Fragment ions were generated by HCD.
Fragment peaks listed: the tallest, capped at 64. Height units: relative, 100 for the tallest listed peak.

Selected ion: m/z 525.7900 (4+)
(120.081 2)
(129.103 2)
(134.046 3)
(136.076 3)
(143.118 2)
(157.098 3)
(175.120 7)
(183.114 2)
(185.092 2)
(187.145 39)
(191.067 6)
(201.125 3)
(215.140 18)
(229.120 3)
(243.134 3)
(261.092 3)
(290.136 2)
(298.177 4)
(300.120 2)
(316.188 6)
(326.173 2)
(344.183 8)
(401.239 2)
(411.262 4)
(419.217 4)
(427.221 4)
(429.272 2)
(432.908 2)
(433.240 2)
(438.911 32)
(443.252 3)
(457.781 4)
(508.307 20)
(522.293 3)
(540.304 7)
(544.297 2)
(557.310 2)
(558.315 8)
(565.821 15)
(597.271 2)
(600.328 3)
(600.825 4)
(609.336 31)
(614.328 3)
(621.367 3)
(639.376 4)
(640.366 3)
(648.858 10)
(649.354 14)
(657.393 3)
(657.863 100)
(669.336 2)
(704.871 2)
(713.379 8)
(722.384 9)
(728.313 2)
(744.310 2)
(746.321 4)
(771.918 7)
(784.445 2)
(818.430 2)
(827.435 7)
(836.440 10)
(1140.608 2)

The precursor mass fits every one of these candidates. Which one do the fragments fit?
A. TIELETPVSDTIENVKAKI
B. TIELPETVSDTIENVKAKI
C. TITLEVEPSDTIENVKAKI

C
b and y ions matched in the spectrum: 7 for A, 7 for B and 14 for C.

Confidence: 0.90
Assigned peaks: y7(2+) 401.24, y8(2+) 457.78, y9(2+) 508.31, y10(2+) 565.82, y11(2+) 609.34, y12(2+) 657.86, y12(3+) 438.91, y13(2+) 722.38, y14(2+) 771.92, y15(2+) 836.44, b2 215.14, b3 316.19, b4 429.27, b5 558.32, y7-NH3 784.45, y10-NH3(2+) 557.31, y11-H2O(2+) 600.33, y11-NH3(2+) 600.83, y12-H2O(2+) 648.86, y12-NH3(2+) 649.35, y13-H2O(2+) 713.38, y15-H2O(2+) 827.44, b3-H2O 298.18, b4-H2O 411.26, b5-H2O 540.30, a2 187.15, PS-CO internal 157.10, PS internal 185.09, LE internal 243.13